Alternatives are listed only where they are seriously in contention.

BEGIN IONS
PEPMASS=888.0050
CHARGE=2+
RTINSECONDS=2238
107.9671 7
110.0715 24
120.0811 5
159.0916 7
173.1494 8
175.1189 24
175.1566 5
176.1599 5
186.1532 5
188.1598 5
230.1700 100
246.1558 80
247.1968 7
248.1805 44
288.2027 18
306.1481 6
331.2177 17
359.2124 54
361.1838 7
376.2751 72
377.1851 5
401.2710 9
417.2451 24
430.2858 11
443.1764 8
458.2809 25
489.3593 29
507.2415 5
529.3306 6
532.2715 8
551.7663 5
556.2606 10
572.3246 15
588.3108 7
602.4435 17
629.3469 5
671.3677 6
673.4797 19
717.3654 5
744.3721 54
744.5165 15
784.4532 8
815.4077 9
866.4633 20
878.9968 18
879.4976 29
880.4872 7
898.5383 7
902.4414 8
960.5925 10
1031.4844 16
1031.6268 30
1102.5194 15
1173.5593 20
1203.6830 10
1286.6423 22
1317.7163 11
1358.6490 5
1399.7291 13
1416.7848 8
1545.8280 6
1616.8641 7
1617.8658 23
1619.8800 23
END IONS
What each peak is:
cleaved tag	230.1700
a_1	331.2177
b_1	359.2124
y_1	376.2751
a_2	430.2858
b_2	458.2809
y_2	489.3593
b_3	572.3246
y_3	602.4435
b_4	629.3469
y_4	673.4797
b_5	744.3721
y_5	744.5165
b_6	815.4077
precursor-H2O 2+	878.9968
precursor-H2O 2+ iso1	879.4976
b_7	902.4414
y_7	960.5925
b_8	1031.4844
y_8	1031.6268
b_9	1102.5194
b_10	1173.5593
y_10	1203.6830
b_11	1286.6423
y_11	1317.7163
b_12	1399.7291
y_12	1416.7848
Candidate: (tmt)-EVNGDASEAALLK(tmt) [fairly confident]
Precursor mass error: +4.3 ppm
Neutral mass: 1773.995 Da

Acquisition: Source organism: Eriocheir sinensis. Androgenic glands ground in liquid nitrogen, sonicated in lysis buffer, proteins digested; peptides likely fractionated and analysed by LC-MS/MS on a Q Exactive HF. Experimental condition: material: androgenic gland. The sample was digested using trypsin. Spectra were acquired by HCD fragmentation; the instrument was Q Exactive HF.